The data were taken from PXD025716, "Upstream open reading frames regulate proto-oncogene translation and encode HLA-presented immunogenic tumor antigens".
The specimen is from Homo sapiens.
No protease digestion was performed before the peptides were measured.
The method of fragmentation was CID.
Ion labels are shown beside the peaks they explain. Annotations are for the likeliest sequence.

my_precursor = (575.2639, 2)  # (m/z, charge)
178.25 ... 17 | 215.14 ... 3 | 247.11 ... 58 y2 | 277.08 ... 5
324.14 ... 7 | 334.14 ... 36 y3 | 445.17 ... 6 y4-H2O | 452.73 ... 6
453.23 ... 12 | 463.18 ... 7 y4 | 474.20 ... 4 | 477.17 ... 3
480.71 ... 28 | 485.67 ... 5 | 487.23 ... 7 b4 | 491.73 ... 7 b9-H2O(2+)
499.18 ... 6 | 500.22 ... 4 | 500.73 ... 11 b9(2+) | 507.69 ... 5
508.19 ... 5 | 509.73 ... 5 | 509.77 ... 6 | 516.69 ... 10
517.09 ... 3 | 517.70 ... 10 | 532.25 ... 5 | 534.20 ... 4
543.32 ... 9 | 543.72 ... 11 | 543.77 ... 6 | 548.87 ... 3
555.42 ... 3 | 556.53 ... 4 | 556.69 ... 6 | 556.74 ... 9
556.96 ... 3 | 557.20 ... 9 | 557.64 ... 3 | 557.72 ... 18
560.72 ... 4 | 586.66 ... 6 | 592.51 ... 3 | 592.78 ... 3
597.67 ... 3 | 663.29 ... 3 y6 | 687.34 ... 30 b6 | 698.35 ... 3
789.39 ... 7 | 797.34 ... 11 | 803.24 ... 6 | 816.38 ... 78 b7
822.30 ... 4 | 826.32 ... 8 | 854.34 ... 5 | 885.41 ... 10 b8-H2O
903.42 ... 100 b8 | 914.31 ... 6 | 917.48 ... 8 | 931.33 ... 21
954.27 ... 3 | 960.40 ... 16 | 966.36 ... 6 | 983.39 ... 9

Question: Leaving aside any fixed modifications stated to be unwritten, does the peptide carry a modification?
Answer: No, there is none to report.

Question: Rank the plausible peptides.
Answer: SRNESLESPM
Probability correct: 0.99
Runners-up: none in contention